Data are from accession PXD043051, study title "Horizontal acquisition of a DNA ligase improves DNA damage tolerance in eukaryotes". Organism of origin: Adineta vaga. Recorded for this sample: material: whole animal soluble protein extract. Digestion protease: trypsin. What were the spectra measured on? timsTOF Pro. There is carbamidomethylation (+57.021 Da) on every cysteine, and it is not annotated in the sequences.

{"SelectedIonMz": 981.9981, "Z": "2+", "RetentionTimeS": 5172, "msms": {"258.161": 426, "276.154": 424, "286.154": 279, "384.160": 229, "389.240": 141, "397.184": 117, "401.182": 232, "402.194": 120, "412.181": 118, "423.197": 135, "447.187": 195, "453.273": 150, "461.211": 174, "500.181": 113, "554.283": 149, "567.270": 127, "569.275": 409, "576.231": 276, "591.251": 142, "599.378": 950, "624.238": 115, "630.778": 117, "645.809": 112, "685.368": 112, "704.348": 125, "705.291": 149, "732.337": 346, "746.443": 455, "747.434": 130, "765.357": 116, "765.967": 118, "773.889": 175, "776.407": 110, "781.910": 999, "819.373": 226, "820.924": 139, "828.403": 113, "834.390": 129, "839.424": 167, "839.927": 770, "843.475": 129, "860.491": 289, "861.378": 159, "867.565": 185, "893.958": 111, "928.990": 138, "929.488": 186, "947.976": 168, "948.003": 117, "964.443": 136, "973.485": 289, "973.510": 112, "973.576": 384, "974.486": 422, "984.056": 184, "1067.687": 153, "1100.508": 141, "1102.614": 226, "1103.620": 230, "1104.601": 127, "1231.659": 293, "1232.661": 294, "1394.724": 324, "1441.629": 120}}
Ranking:
  WVDPAYEELNFPIIEK (0.99)
Modifications: none | Formula: C94H135N19O27 | Calculated monoisotopic mass: 1961.9775 Da | Backbone bonds with an ion: 11 of 15 | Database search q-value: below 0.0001 | Observed mass: 1961.982 Da | Residues whose order the peaks leave open: W1-V2, P4-A5, P12-I13, E15-K16
Peak annotations: {"a2": 258.161, "y2": 276.154, "b2": 286.154, "y3": 389.240, "b3": 401.182, "int(DPAY)": 447.187, "int(PIIE)": 453.273, "b5": 569.275, "y5": 599.378, "b6": 732.337, "y6": 746.443, "y13++": 781.910, "y14++": 839.424, "y7": 860.491, "b7": 861.378, "parent-NH3++": 973.485, "y8": 973.576, "y9": 1102.614, "y9 isotope": 1103.620, "y10": 1231.659, "y10 isotope": 1232.661, "y11": 1394.724}